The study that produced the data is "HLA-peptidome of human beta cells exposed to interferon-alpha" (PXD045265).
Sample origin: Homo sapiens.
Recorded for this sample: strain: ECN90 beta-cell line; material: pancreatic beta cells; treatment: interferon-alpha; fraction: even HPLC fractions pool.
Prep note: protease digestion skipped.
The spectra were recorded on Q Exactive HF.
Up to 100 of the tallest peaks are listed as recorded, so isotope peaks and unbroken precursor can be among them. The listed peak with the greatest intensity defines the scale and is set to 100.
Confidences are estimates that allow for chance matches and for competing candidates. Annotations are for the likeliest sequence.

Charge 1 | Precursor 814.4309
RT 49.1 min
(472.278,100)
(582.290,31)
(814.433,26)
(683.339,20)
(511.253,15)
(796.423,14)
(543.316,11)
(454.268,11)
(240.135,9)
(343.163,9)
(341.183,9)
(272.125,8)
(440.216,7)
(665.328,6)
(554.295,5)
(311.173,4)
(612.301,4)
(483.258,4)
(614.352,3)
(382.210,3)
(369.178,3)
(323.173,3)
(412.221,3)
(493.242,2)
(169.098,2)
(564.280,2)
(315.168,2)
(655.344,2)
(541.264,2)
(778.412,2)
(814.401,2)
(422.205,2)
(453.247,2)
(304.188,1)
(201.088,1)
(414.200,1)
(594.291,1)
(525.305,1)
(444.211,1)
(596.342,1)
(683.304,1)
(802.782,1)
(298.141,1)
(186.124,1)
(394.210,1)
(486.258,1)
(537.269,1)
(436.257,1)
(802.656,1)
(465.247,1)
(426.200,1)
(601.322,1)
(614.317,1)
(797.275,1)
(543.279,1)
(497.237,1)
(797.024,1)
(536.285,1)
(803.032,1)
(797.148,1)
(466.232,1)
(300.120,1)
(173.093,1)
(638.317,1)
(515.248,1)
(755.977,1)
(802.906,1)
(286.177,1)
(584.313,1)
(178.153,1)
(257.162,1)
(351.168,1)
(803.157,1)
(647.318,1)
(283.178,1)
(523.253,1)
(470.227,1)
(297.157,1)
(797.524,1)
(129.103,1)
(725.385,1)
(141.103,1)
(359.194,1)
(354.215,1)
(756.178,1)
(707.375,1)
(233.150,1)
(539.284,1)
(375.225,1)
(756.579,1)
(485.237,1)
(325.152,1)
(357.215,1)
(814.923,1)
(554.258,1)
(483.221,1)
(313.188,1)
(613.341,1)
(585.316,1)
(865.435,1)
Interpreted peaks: 233.150 -> y2, 304.188 -> y3, 375.225 -> y4, 472.278 -> y5, 543.316 -> y6, 614.352 -> y7, 201.088 -> b2, 272.125 -> b3, 343.163 -> b4, 440.216 -> b5, 511.253 -> b6, 582.290 -> b7, 683.339 -> b8, 286.177 -> y3-H2O, 357.215 -> y4-H2O, 454.268 -> y5-H2O, 525.305 -> y6-H2O, 596.342 -> y7-H2O, 725.385 -> y8-H2O, 325.152 -> b4-H2O, 422.205 -> b5-H2O, 493.242 -> b6-H2O, 564.280 -> b7-H2O, 665.328 -> b8-H2O, 173.093 -> a2, 315.168 -> a4, 412.221 -> a5, 483.258 -> a6, 554.295 -> a7, 655.344 -> a8, 796.423 -> prec-H2O, 814.433 -> prec, 141.103 -> internal AP-CO, 169.098 -> internal AP, 240.135 -> internal AAP, 311.173 -> internal AAPA, 341.183 -> internal PAAT, 369.178 -> internal EAAP
Putative peptide: AEAAPAATL, probability 99%
Mods: none; Chemical formula: C35H59N9O13; Error: +0.5 ppm; Share of listed intensity explained: 85%; Backbone bonds with an ion: 7 of 8; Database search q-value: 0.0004; Source protein: Microtubule cross-linking factor 3 (MTCL3, Q5TF21); Position in protein: 124-132; Taxon: Homo sapiens; Neutral mass: 813.424 Da; Order not fixed by the main ion series: A1-E2